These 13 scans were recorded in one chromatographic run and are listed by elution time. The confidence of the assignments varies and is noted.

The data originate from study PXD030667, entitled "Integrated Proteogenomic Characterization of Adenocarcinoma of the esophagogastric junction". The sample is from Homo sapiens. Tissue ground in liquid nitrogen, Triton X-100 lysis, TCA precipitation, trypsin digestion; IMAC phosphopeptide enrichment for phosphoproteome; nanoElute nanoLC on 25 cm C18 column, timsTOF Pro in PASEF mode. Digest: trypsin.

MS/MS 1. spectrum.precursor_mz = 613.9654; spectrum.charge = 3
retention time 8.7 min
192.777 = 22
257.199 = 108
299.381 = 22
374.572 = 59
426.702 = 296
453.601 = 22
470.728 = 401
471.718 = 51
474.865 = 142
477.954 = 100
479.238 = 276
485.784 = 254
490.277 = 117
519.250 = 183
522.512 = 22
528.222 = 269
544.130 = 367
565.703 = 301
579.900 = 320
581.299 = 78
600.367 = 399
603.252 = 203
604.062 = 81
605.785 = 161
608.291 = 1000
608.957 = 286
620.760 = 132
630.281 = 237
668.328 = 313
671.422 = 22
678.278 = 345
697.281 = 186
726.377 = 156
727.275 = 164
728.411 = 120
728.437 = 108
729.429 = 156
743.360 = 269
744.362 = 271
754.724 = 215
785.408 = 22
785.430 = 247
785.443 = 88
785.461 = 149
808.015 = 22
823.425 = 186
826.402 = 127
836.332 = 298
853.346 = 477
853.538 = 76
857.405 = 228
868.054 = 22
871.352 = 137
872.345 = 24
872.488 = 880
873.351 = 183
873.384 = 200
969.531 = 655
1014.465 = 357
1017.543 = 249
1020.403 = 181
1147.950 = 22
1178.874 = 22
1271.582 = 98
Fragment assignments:
600.367 → y(5)
671.422 → y(6) +A
728.437 → y(7) +G
785.443 → y(8) +G
872.488 → y(9) +S
969.531 → y(10) +P
257.199 → b(2) +KK
697.281 → b(6)
871.352 → b(8) +SS
528.222 → b(10)²⁺ +PS
620.760 → b(13)²⁺ +GGA
678.278 → b(14)²⁺ +D
743.360 → y(16)-H3PO4²⁺
853.346 → b(8)-H2O
479.238 → b(10)-H3PO4²⁺
1014.465 → b(11)-H3PO4
581.299 → precursor-H3PO4³⁺
608.291 → precursor-NH3³⁺
Matches:
#1 KKS[Phospho]DSASSPSGGADKPLK - toss-up, 40%
#2 KKSDS[Phospho]ASSPSGGADKPLK - long shot, 30%
#3 KKSDSASS[Phospho]PSGGADKPLK - long shot, 15%
#4 KKSDSAS[Phospho]SPSGGADKPLK - long shot, 10%
Protein's organism: Homo sapiens

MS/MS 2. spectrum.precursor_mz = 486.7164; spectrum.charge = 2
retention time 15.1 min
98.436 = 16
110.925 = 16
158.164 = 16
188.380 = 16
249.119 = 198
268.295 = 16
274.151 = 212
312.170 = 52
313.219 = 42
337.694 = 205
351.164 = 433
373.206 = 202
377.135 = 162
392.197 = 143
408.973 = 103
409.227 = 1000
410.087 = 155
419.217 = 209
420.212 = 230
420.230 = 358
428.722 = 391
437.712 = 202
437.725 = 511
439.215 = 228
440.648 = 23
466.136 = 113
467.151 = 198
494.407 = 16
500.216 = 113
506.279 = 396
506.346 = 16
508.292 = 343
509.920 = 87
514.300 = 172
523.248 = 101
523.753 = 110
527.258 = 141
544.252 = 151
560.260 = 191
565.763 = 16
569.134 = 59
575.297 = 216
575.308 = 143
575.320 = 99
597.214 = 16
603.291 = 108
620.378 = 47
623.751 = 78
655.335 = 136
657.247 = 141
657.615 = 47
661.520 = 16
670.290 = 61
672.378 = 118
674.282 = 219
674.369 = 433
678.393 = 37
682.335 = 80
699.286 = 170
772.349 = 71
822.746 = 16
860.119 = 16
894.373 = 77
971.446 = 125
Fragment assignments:
409.227 → y(3) +PHR
506.279 → y(4) +P
772.349 → y(6) +VS[Phospho]
467.151 → b(4)
392.197 → y(3)-NH3
575.308 → y(5)-H3PO4
674.369 → y(6)-H3PO4
337.694 → y(6)-H3PO4²⁺
373.206 → y(7)-H3PO4²⁺
437.725 → precursor-H3PO4²⁺
Matches:
#1 EAVS[Phospho]PPHR - near certain, 98%
Share of listed intensity explained: 34%
Backbone bonds with an ion: 3 of 7
Protein's organism: Homo sapiens
Residues whose order the peaks leave open: E1-A2, V3-S4, P6-R8

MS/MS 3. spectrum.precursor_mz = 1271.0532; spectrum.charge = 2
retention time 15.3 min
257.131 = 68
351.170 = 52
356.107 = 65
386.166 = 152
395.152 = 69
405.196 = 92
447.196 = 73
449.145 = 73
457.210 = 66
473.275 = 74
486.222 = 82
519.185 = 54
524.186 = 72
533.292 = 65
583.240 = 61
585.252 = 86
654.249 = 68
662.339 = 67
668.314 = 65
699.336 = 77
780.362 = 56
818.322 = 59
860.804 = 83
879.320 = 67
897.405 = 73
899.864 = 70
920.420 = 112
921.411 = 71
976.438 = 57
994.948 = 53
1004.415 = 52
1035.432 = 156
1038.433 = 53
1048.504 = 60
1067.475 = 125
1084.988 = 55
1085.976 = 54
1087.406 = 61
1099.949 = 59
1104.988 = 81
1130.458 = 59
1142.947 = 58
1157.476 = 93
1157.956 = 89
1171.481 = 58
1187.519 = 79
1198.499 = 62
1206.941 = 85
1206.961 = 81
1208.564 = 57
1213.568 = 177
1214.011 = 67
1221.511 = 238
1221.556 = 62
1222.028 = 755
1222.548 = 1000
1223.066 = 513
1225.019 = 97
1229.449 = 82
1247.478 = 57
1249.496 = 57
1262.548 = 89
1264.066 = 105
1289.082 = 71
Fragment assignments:
405.196 → y(3) +EEK
533.292 → y(4) +K
662.339 → y(5) +E
920.420 → y(7) +EE
1048.504 → y(8) +K
585.252 → b(5)
1067.475 → b(10)-H3PO4
1262.548 → precursor-NH3²⁺
Matches:
#1 AQQQEEQGS[Phospho]VNDVKEEEKEEK - very likely, 90%
Share of listed intensity explained: 10%
Backbone bonds with an ion: 6 of 20
Protein's organism: Homo sapiens
Residues whose order the peaks leave open: A1-E5, E6-V13, E19-K21

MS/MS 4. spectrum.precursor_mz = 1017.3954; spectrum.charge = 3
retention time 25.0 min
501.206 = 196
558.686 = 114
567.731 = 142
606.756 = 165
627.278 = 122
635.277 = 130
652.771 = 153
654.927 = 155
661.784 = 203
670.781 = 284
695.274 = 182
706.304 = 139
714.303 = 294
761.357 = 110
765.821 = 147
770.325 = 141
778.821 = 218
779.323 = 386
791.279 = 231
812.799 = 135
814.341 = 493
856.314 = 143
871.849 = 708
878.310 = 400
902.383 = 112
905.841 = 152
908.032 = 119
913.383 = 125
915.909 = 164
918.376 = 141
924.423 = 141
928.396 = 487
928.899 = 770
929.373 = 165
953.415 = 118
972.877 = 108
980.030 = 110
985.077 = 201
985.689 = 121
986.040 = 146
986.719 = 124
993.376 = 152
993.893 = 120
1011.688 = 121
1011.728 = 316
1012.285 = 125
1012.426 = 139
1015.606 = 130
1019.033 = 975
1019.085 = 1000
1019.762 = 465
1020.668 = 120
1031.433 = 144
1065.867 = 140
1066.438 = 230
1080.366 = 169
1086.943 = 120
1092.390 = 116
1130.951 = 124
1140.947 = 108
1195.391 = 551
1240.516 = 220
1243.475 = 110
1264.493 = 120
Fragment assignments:
791.279 → y(6)
878.310 → y(7) +S
1080.366 → y(9) +SD
1195.391 → y(10) +D
1243.475 → y(23)²⁺
606.756 → b(12)²⁺
635.277 → b(13)²⁺ +G
670.781 → b(14)²⁺ +A
714.303 → b(15)²⁺ +S
778.821 → b(16)²⁺ +E
814.341 → b(17)²⁺ +A
871.849 → b(18)²⁺ +D
928.396 → b(19)²⁺ +I
1086.943 → b(22)²⁺ +DSD
1066.438 → b(11)-H2O
661.784 → b(14)-H2O²⁺
1011.728 → precursor-NH3³⁺
779.323 → b(16)²⁺ M+1
928.899 → b(19)²⁺ M+1
Matches:
#1 ASHPTAESSSEQGASEADIDSDSGY[Phospho]C[Carbamidomethyl]SPK - likely, 80%
#2 ASHPTAESSSEQGASEADIDSDSGYC[Carbamidomethyl]S[Phospho]PK - long shot, 5%
Protein's organism: Homo sapiens

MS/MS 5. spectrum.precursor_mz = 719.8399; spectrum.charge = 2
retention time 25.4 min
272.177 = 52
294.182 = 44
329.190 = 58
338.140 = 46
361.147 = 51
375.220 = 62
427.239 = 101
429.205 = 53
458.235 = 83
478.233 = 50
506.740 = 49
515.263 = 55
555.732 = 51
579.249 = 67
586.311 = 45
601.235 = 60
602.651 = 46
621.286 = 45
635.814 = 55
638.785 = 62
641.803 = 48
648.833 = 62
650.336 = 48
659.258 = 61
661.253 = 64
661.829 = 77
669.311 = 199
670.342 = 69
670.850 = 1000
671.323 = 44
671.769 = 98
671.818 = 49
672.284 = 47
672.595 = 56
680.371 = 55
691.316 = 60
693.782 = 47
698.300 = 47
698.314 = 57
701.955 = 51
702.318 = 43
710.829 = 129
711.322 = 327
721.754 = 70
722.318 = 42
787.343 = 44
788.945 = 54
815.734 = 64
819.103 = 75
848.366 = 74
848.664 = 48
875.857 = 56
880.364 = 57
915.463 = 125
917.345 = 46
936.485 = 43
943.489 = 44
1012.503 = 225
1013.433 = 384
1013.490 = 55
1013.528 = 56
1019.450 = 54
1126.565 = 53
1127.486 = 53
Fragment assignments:
329.190 → y(3) +PGR
659.258 → y(5) +YS[Phospho]
787.343 → y(6) +K
1013.433 → y(8) +PE
1127.486 → y(9) +N
669.311 → y(11)²⁺ +PL
943.489 → b(8)
915.463 → y(8)-H3PO4
458.235 → y(8)-H3PO4²⁺
515.263 → y(9)-H3PO4²⁺
555.732 → y(9)-NH3²⁺
294.182 → b(3)-H2O
1012.503 → b(9)-H3PO4
670.850 → precursor-H3PO4²⁺
710.829 → precursor-H2O²⁺
711.322 → precursor-NH3²⁺
Matches:
#1 TPLNPEKYS[Phospho]PGR - near certain, 99%
Share of listed intensity explained: 52%
Backbone bonds with an ion: 7 of 11
Protein's organism: Homo sapiens
Residues whose order the peaks leave open: P2-L3, P5-E6, P10-R12

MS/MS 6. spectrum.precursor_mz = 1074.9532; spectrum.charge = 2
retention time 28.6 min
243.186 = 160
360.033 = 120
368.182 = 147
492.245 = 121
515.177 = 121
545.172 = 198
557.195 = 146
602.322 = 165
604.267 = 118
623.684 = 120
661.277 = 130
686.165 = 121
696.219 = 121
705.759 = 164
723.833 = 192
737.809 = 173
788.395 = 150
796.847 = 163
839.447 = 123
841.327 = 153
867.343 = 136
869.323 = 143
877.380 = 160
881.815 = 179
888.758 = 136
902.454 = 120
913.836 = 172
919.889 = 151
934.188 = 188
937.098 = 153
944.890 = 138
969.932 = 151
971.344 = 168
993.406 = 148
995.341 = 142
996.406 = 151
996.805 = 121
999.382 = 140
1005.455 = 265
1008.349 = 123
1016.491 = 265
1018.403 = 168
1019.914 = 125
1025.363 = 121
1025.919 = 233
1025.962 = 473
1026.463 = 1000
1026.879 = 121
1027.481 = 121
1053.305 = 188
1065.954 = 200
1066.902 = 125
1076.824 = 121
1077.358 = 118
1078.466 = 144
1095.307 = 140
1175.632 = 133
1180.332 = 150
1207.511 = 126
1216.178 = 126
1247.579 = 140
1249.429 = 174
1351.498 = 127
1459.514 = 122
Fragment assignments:
604.267 → y(5)
971.344 → y(8) +S[Phospho]AE
1249.429 → y(10) +DY
1018.403 → y(17)²⁺
1247.579 → b(11)-H3PO4
1025.962 → precursor-H3PO4²⁺
1065.954 → precursor-H2O²⁺
1026.463 → precursor-H3PO4²⁺ M+1
Matches:
#1 LKTEEGEIDYS[Phospho]AEEGENR - toss-up, 45%
#2 LKTEEGEIDY[Phospho]SAEEGENR - toss-up, 40%
Protein's organism: Homo sapiens

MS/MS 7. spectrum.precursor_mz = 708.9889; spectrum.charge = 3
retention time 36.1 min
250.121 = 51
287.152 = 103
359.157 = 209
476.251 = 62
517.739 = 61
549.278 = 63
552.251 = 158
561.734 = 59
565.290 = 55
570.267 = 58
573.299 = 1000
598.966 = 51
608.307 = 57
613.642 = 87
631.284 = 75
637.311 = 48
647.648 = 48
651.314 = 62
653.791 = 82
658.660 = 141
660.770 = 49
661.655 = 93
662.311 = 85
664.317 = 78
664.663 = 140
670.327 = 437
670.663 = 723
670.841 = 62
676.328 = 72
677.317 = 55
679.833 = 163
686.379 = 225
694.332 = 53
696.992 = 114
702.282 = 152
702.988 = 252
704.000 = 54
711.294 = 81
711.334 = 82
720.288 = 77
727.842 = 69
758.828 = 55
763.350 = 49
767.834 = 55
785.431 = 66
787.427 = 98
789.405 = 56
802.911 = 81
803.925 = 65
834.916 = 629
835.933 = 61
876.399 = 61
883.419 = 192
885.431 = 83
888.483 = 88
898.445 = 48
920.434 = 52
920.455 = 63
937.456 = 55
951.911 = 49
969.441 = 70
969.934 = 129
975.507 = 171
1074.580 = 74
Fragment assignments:
476.251 → y(4)
573.299 → y(5) +P
287.152 → y(5)²⁺
686.379 → y(6) +L
787.427 → y(7) +T
888.483 → y(8) +T
975.507 → y(9) +S
1074.580 → y(10) +V
679.833 → y(12)²⁺ +HM[Oxidation]
834.916 → y(15)²⁺ +PNV
885.431 → y(16)²⁺ +T
720.288 → b(13)²⁺
670.841 → y(12)-H2O²⁺
920.455 → y(17)-NH3²⁺
359.157 → b(4)-H3PO4
570.267 → b(11)-H3PO4²⁺
660.770 → b(12)-H2O²⁺
711.294 → b(13)-H2O²⁺
727.842 → b(14)-H3PO4²⁺
767.834 → b(14)-H2O²⁺
883.419 → b(17)-H3PO4²⁺
676.328 → precursor-H3PO4³⁺
702.988 → precursor-H2O³⁺
694.332 → internal PNVHM[Oxidation]V
Matches:
#1 S[Phospho]TSTPNVHM[Oxidation]VSTTLPVDSR - toss-up, 50%
#2 STS[Phospho]TPNVHM[Oxidation]VSTTLPVDSR - long shot, 20%
#3 STST[Phospho]PNVHM[Oxidation]VSTTLPVDSR - long shot, 15%
#4 ST[Phospho]STPNVHM[Oxidation]VSTTLPVDSR - long shot, 15%
Protein's organism: Homo sapiens

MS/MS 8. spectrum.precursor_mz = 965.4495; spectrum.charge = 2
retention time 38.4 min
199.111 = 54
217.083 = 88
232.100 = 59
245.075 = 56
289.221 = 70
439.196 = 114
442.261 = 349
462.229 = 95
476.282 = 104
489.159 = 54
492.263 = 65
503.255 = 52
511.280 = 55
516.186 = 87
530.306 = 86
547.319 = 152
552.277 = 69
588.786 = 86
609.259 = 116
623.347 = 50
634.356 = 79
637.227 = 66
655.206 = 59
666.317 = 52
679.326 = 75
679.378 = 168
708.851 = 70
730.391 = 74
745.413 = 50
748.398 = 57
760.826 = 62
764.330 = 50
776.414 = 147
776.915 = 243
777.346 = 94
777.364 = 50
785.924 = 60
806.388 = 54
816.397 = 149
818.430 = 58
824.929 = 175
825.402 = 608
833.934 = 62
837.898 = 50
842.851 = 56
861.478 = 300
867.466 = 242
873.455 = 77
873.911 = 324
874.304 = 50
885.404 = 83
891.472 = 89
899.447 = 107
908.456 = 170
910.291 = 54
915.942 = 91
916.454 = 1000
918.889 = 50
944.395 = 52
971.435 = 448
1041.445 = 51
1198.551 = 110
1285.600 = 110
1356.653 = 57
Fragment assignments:
442.261 → y(4)
609.259 → y(5) +S[Phospho]
971.435 → y(8) +PHQ
1198.551 → y(11) +GGI
1285.600 → y(12) +S
1356.653 → y(13) +A
825.402 → y(16)²⁺ +PPV
511.280 → y(5)-H3PO4
776.414 → y(7)-H3PO4
873.455 → y(8)-H3PO4
679.378 → y(14)-H3PO4²⁺
816.397 → y(16)-H2O²⁺
476.282 → b(5)-H3PO4
547.319 → b(6)-H3PO4
634.356 → b(7)-H3PO4
748.398 → b(9)-H3PO4
861.478 → b(10)-H3PO4
916.454 → precursor-H3PO4²⁺
Matches:
#1 LS[Phospho]PPVASGGIPHQS[Phospho]PPTK - very likely, 95%
Share of listed intensity explained: 51%
Backbone bonds with an ion: 7 of 17
Protein's organism: Homo sapiens
Residues whose order the peaks leave open: L1-S2, P3-V5, G8-I10, P11-Q13, P15-K18

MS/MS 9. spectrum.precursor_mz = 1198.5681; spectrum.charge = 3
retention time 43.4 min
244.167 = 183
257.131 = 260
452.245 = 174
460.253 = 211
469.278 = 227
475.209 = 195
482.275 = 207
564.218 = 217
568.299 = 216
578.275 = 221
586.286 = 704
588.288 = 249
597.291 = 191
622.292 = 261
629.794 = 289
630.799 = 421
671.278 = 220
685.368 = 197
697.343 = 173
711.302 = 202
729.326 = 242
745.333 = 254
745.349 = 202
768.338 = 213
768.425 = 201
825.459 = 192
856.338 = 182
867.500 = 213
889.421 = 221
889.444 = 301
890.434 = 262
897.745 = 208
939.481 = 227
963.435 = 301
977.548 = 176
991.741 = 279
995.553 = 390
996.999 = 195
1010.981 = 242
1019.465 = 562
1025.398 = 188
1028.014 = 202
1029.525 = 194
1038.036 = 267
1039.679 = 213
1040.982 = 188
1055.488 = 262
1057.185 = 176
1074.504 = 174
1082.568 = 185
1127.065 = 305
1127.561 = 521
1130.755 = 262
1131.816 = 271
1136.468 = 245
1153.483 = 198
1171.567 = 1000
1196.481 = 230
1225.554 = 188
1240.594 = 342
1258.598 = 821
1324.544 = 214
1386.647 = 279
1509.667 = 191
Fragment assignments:
244.167 → y(2) +PK
889.444 → y(8)
1074.504 → y(10) +GQ
1171.567 → y(11) +P
586.286 → y(11)²⁺
1258.598 → y(12) +S
629.794 → y(12)²⁺
1386.647 → y(13) +Q
1028.014 → y(20)²⁺
1127.065 → y(22)²⁺ +PT
1240.594 → y(12)-H2O
890.434 → y(17)-H2O²⁺
745.333 → b(8)-H3PO4
1324.544 → b(13)-NH3
1127.561 → y(22)²⁺ M+1
Matches:
#1 S[Phospho]TPSTSTTPTATQPTSLGQLAVQSPGQSNQTTNPK - toss-up, 45%
#2 STPSTSTT[Phospho]PTATQPTSLGQLAVQSPGQSNQTTNPK - long shot, 10%
#3 ST[Phospho]PSTSTTPTATQPTSLGQLAVQSPGQSNQTTNPK - long shot, 10%
#4 STPS[Phospho]TSTTPTATQPTSLGQLAVQSPGQSNQTTNPK - long shot, 10%

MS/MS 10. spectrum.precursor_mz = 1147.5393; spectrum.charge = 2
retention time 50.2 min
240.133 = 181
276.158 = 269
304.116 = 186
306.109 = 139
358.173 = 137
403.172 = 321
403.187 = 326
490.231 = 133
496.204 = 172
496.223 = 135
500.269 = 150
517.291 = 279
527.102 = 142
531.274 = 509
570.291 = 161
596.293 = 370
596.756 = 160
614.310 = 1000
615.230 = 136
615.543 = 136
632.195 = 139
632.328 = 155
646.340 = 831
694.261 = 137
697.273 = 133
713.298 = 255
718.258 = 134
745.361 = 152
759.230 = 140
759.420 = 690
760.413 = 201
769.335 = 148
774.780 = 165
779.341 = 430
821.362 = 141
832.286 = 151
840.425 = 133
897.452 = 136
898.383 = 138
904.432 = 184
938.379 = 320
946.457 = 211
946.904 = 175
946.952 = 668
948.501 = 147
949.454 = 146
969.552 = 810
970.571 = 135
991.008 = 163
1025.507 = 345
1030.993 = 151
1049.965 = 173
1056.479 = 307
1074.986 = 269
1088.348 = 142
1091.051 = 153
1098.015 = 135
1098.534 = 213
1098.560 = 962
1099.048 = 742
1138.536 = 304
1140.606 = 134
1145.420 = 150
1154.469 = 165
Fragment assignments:
276.158 → y(2) +EK
517.291 → y(4) +QL
646.340 → y(5) +E
759.420 → y(6) +L
969.552 → y(8) +PL
1140.606 → y(10) +GN
946.457 → y(16)²⁺
304.116 → b(3) +TDS
403.187 → b(4) +V
531.274 → b(5) +K
938.379 → b(8) +T[Phospho]PE
1154.469 → b(10) +SE
500.269 → y(4)-NH3
897.452 → y(16)-H3PO4²⁺
1030.993 → y(18)-NH3²⁺
614.310 → b(6)-H3PO4
840.425 → b(8)-H3PO4
1056.479 → b(10)-H3PO4
904.432 → b(17)-H3PO4²⁺
1025.507 → b(19)-H3PO4²⁺
1098.560 → precursor-H3PO4²⁺
1138.536 → precursor-H2O²⁺
Matches:
#1 TDSVKT[Phospho]PESEGNPLLEQLEK - very likely, 90%
#2 TDSVKTPES[Phospho]EGNPLLEQLEK - long shot, 10%
Share of listed intensity explained: 50%
Backbone bonds with an ion: 10 of 19
Protein's organism: Homo sapiens
Residues whose order the peaks leave open: T1-S3, T6-E8, S9-E10, G11-N12, P13-L14, Q17-L18, E19-K20

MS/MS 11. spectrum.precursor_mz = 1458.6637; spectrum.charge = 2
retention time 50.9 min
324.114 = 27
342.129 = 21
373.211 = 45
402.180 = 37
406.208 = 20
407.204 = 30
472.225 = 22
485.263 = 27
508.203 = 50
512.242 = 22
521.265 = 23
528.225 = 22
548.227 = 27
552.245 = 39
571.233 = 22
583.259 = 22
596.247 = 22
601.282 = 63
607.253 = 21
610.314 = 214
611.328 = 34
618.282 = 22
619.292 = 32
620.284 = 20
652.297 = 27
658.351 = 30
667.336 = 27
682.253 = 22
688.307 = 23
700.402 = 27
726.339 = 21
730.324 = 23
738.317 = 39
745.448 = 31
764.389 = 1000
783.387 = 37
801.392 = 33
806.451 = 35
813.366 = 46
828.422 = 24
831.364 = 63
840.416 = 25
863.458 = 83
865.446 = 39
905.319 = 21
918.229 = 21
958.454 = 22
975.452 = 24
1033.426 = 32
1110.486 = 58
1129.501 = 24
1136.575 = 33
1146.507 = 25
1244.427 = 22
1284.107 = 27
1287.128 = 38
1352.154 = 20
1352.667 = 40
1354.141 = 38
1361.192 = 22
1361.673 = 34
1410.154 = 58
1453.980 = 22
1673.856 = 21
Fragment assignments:
610.314 → y(6)
667.336 → y(7) +G
764.389 → y(8) +P
863.458 → y(9) +V
1136.575 → y(12) +TTA
831.364 → b(8)
1033.426 → b(10) +DS
1146.507 → b(11) +L
658.351 → y(14)-NH3²⁺
406.208 → internal PGPPG
601.282 → internal PTSSLD
Matches:
#1 EDTPTSSLDSLSS[Phospho]PSPVTTAVPGPPGPDK - toss-up, 40%
#2 EDTPTSSLDSLSSPS[Phospho]PVTTAVPGPPGPDK - long shot, 35%
#3 EDTPTSSLDSLS[Phospho]SPSPVTTAVPGPPGPDK - long shot, 10%
Protein's organism: Homo sapiens

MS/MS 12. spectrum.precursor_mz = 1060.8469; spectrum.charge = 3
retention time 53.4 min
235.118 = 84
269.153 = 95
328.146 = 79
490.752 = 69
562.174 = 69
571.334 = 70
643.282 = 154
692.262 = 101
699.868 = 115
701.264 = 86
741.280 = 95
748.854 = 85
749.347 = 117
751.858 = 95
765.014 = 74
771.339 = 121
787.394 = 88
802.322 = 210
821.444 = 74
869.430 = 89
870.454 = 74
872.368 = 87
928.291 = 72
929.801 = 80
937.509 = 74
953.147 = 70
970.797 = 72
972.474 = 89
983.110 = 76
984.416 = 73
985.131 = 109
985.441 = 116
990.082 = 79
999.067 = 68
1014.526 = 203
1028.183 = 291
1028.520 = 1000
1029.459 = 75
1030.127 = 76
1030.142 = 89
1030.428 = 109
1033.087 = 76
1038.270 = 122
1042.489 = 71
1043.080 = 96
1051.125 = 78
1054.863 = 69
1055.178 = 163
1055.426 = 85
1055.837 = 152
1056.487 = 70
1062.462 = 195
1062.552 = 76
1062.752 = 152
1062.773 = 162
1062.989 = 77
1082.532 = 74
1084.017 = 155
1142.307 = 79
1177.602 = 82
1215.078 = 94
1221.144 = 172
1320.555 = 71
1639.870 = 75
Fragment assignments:
1014.526 → y(10)
1639.870 → y(17)
937.509 → y(19)²⁺ +PH
771.339 → b(14)²⁺
1084.017 → b(21)²⁺
643.282 → b(6)-H3PO4
1028.183 → precursor-H3PO4³⁺
1054.863 → precursor-H2O³⁺
1055.178 → precursor-NH3³⁺
1028.520 → precursor-H3PO4³⁺ M+1
Matches:
#1 LDS[Phospho]C[Carbamidomethyl]GKPGELGLPHPLSTGGLPVASEDGALR - toss-up, 60%

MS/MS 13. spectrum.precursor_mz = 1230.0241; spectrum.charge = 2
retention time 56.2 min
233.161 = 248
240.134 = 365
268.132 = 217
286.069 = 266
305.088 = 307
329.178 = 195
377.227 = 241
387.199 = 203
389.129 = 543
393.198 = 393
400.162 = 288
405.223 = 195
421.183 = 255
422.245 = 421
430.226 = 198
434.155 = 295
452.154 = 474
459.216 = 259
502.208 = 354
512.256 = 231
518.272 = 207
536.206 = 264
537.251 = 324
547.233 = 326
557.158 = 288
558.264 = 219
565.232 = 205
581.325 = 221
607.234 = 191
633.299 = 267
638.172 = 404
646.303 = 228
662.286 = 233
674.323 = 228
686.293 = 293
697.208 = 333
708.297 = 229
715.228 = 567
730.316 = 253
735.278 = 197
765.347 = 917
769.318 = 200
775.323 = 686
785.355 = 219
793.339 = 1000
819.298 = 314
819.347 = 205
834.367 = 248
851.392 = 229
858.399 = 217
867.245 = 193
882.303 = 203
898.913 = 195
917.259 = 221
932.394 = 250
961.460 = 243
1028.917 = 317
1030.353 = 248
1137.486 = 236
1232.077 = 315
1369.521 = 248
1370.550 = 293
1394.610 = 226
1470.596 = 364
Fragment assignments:
715.228 → y(5)
1030.353 → y(8) +LSD
1470.596 → y(12)
662.286 → b(6)
793.339 → b(7) +M
697.208 → y(5)-H2O
819.298 → y(7)-H3PO4
932.394 → y(8)-H3PO4
898.913 → y(16)-H3PO4²⁺
240.134 → b(3)-H2O
387.199 → b(4)-H2O
547.233 → b(5)-H2O
775.323 → b(7)-H2O
389.129 → internal C[Carbamidomethyl]PM
Matches:
#1 GSLFC[Carbamidomethyl]PMPVTPEILSDS[Phospho]EEDR - likely, 75%
#2 GSLFC[Carbamidomethyl]PMPVTPEILS[Phospho]DSEEDR - long shot, 10%
Protein's organism: Homo sapiens